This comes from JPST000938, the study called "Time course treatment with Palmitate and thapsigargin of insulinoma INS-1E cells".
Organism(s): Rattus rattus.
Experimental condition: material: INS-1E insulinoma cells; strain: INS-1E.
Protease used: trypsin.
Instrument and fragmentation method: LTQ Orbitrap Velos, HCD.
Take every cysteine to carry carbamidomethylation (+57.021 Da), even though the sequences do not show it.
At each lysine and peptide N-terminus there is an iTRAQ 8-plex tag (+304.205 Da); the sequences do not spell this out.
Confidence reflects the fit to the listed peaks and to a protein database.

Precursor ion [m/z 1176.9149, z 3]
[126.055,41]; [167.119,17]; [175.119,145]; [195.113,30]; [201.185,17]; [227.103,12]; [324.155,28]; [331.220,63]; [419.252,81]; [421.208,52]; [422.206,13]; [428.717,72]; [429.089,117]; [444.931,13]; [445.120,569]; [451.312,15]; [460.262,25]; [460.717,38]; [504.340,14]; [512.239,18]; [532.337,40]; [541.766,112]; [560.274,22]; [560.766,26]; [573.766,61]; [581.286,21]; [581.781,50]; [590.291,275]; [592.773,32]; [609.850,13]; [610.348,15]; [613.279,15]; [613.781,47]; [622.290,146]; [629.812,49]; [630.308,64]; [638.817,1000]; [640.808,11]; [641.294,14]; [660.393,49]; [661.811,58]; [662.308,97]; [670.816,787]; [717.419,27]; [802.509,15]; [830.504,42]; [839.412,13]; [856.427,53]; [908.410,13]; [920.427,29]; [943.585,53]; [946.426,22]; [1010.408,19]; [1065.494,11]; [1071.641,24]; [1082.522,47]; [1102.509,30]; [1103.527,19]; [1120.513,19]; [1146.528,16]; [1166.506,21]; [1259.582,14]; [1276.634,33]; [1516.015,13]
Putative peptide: NLQGLLQM(+15.99)AITAGSEEPDPPPEPM(+15.99)SEERR (99%)
PTMs: oxidation on M8 and oxidation on M24 | Elemental formula: C141[13C]7H242N41[15N]O53S2 | Theoretical neutral mass: 3527.7179 Da | Intensity explained: 73% | Bond coverage: 15 of 28 | Source protein: Hsp70-binding protein 1 (Hspbp1, Q6IMX7) | Protein positions: 42-70
Fragment ions:
175.12 → y1+
331.22 → y2+
460.26 → y3+
920.43 → y7+
460.72 → y7++
1146.53 → y9+
573.77 → y9++
622.29 → y10++
670.82 → y11++
1120.51 → y20++
419.25 → b1+
532.34 → b2+
660.39 → b3+
717.42 → b4+
830.50 → b5+
943.59 → b6+
1071.64 → b7+
856.43 → y7-CH4SO+
428.72 → y7-CH4SO++
1082.52 → y9-CH4SO+
541.77 → y9-CH4SO++
590.29 → y10-CH4SO++
613.28 → y10-H2O++
613.78 → y10-NH3++
1276.63 → y11-CH4SO+
638.82 → y11-CH4SO++
661.81 → y11-H2O++
662.31 → y11-NH3++
504.34 → a2+
802.51 → a5+
324.16 → internal-PPE
421.21 → internal-PPPE
422.21 → internal-PPPE isotope